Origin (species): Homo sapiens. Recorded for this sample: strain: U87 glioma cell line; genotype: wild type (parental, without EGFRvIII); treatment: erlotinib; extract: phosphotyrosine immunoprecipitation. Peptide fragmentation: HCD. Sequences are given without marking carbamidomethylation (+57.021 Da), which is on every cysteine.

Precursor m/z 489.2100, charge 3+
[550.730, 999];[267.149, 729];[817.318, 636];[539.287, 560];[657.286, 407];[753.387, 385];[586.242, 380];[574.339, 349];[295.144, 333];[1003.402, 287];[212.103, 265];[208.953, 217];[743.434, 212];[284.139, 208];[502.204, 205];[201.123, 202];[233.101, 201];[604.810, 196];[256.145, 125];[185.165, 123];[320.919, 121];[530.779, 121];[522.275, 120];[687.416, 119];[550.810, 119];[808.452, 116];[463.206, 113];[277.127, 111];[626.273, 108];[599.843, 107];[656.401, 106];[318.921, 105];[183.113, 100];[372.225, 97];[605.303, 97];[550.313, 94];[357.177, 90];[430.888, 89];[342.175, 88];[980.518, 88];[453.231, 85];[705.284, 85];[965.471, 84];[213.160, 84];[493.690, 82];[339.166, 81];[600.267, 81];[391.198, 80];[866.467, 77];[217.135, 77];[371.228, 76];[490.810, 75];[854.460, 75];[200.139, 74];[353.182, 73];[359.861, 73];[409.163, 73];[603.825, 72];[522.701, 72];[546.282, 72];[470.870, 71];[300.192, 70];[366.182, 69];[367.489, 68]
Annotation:
ion	m/z
int(PW-CO)	256.145
a2	267.149
int(PW)	284.139
b2	295.144
b3	366.182
y8^3	367.489
y6^2	409.163
y3	463.206
y7-NH3^2	493.690
y7^2	502.204
y8^2	550.730
y9^2	586.242
y4	600.267
y5	657.286
y6	817.318
y7	1003.402
Peptide call: FFAPWCGHCQR - 0.90
Modifications: only the fixed ones
Elemental formula: C66H88N20O15S2
Precursor error: -6.7 ppm
Observed mass: 1464.608 Da